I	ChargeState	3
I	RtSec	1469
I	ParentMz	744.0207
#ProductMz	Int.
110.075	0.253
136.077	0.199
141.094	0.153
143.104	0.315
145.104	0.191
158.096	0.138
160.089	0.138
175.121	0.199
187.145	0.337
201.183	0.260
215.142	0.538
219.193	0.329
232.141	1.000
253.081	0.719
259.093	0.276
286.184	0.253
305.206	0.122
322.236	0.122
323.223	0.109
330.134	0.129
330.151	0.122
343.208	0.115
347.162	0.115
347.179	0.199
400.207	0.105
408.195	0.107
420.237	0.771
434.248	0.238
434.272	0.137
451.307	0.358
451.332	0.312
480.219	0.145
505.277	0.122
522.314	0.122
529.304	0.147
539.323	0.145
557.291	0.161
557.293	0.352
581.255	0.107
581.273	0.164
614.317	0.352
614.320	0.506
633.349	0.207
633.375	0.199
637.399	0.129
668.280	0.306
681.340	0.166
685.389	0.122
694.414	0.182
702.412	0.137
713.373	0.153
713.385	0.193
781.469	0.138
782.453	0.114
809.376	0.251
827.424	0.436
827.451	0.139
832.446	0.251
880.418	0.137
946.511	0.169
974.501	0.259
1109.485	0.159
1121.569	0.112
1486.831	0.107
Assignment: [iTRAQ8plex]-DHGVNFFDNAEVYAN[Deamidated]GR, probability 99%
Elemental formula: C91[13C]7H140N27[15N]O32
Intensity explained: 36%
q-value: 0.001
Peak assignments:
| m/z | ion |
|---|---|
| 136.077 | Imm-Y |
| 175.121 | y1+ |
| 232.141 | y2+ |
| 347.162 | y3+ |
| 420.237 | b1+ |
| 529.304 | a2+ |
| 557.293 | b2+ |
| 581.273 | y5+ |
| 614.320 | b3+ |
| 685.389 | a4+ |
| 713.385 | b4+ |
| 809.376 | y7+ |
| 827.424 | b5+ |
| 880.418 | y8+ |
| 946.511 | a6+ |
| 974.501 | b6+ |
| 1109.485 | y10+ |
| 1121.569 | b7+ |

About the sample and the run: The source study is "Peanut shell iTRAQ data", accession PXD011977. The sample is from Arachis hypogaea. The peptides come from proteins digested with trypsin. Recorded on TripleTOF 5600.